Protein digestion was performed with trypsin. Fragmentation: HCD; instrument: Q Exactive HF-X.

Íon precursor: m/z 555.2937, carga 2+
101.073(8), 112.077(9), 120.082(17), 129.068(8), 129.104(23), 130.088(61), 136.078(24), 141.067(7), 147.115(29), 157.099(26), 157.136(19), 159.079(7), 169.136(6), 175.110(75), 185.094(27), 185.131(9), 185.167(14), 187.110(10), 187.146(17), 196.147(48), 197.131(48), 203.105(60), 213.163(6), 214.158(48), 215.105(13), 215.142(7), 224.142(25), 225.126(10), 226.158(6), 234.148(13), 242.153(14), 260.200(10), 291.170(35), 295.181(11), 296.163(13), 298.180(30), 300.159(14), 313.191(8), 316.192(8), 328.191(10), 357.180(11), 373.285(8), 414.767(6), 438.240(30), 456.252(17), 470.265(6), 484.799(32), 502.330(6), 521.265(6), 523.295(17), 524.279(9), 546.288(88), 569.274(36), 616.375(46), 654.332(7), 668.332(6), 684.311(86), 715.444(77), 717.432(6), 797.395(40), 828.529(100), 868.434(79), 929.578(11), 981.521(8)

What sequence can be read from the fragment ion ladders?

The precursor at m/z 555.2937 with charge 2+ has a neutral mass of 1108.573 Da.

The y ions, taken from the C-terminus, build up from water plus a proton (19.018):
y1 147.115: +128.097 = K
y2 234.148: +87.033 = S
y3 291.170: +57.022 = G
y4 438.240: +147.070 = F
y6 684.311: +246.071 = a gap that fits D + M (order open)
y7 797.395: +113.084 = L/I
y8 868.434: +71.039 = A
y9 981.521: +113.087 = L/I
The last y ion falls 128.06 short of MH+, which corresponds to Q

The b ladder begins at 1.007 (a proton) and is read from the N-terminus:
b2 242.153: +241.146 = a gap that fits L/I + Q (order open)
b3 313.191: +71.038 = A

The steps fix QLAL{246.071}FGSK, where a mass stands for residues that they leave open. Leu and Ile weigh the same, so both are written L.

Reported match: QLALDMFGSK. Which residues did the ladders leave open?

DM accounts for the 246.071 gap (calc. 246.067).
The whole peptide comes to 1108.559 Da, against 1108.573 measured.

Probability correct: 99%
Marked peaks: {"p-H2O++": 546.288, "y6": 684.311, "y8": 868.434, "y1-NH3": 130.088, "a2": 214.158, "y7": 797.395, "y3": 291.170, "y4": 438.240, "y1": 147.115, "b2-H2O": 224.142, "y1-H2O": 129.104, "internal LA-CO": 157.136, "b5-H2O": 523.295, "Imm-F": 120.082, "b2": 242.153, "internal ALD": 300.159, "y2": 234.148, "b3-NH3": 296.163, "b3-H2O": 295.181, "b2-NH3": 225.126, "internal LA": 185.131, "b5-NH3": 524.279, "a1": 101.073, "b3": 313.191, "y9": 981.521, "b6-H2O": 654.332}